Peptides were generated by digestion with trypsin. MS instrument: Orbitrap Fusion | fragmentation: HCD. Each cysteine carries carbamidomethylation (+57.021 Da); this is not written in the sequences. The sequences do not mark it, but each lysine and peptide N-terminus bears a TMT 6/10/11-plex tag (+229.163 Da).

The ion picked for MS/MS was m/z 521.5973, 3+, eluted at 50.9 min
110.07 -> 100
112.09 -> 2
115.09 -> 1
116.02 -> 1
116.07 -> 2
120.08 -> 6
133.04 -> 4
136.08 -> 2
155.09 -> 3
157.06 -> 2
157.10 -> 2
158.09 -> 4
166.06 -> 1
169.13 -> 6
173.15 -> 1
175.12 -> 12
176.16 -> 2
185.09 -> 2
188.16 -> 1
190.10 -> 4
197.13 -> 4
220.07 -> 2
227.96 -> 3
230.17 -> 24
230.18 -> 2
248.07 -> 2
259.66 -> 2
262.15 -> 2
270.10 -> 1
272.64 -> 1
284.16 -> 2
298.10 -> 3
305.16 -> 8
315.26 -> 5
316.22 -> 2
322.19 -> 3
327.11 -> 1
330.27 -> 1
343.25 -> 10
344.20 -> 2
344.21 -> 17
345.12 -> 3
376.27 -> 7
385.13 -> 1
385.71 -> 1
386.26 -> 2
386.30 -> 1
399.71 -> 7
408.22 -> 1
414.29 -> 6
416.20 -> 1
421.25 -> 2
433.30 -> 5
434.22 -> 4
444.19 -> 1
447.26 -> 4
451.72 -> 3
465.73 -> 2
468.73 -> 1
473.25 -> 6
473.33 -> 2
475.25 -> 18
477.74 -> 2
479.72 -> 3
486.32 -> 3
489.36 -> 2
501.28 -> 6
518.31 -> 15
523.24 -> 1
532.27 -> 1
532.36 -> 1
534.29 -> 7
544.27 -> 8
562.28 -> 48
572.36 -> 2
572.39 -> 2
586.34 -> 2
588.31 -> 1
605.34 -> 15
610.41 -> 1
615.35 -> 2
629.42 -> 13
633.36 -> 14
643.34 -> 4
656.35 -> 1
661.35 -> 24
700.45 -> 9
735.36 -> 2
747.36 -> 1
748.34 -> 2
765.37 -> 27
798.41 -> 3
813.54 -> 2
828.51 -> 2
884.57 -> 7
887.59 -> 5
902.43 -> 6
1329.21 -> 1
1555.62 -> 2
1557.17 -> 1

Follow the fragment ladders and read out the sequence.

Neutral mass 1561.770 Da (precursor m/z 521.5973, 3+).

y-ion series, C-terminus onward, starting at 19.018 (water plus a proton):
y1 175.12: +156.10 = R
y2 322.19: +147.07 = F
y3 421.25: +99.06 = V
y4 518.31: +97.06 = P
y5 605.34: +87.03 = S
y6 765.37: +160.03 = C(+57.02)
y7 902.43: +137.06 = H
Beyond the last y ion, up to the whole peptide (MH+): 660.35 = a gap, left open

The b series goes from the N-terminus, and its starting value is a proton (1.007):
b1 344.21: +343.20 = N with the terminal +229.16
b2 475.25: +131.04 = M
b3 562.28: +87.03 = S
b4 661.35: +99.07 = V
b5 798.41: +137.06 = H

Peptide match NMSVHCSPVFR; calc. mass 1561.770 Da.

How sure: 99%
Fragment annotation:
m/z 110.07: imm H
m/z 112.09: imm R-NH3
m/z 120.08: imm F
m/z 133.04: imm C(cam)
m/z 157.10: internal SP-CO
m/z 158.09: y1-NH3
m/z 169.13: internal PV-CO
m/z 175.12: y1
m/z 185.09: internal SP
m/z 197.13: internal PV
m/z 220.07: internal CS-CO
m/z 230.17: cleaved tag
m/z 248.07: internal CS
m/z 259.66: y4++
m/z 270.10: internal HC-CO
m/z 284.16: internal SPV
m/z 298.10: internal HC
m/z 305.16: y2-NH3
m/z 316.22: a1
m/z 322.19: y2
m/z 327.11: internal CSP-H2O
m/z 344.20: internal PVF
m/z 344.21: b1
m/z 345.12: internal CSP
m/z 385.13: internal HCS
m/z 399.71: b5++
m/z 421.25: y3
m/z 444.19: internal CSPV
m/z 447.26: a2
m/z 451.72: y7++
m/z 475.25: b2
m/z 479.72: b6++
m/z 501.28: y4-NH3
m/z 518.31: y4
m/z 523.24: b7++
m/z 534.29: a3
m/z 544.27: b3-H2O
m/z 562.28: b3
m/z 588.31: y5-NH3
m/z 605.34: y5
m/z 633.36: a4
m/z 643.34: b4-H2O
m/z 661.35: b4
m/z 747.36: y6-H2O
m/z 748.34: y6-NH3
m/z 765.37: y6
m/z 798.41: b5
m/z 902.43: y7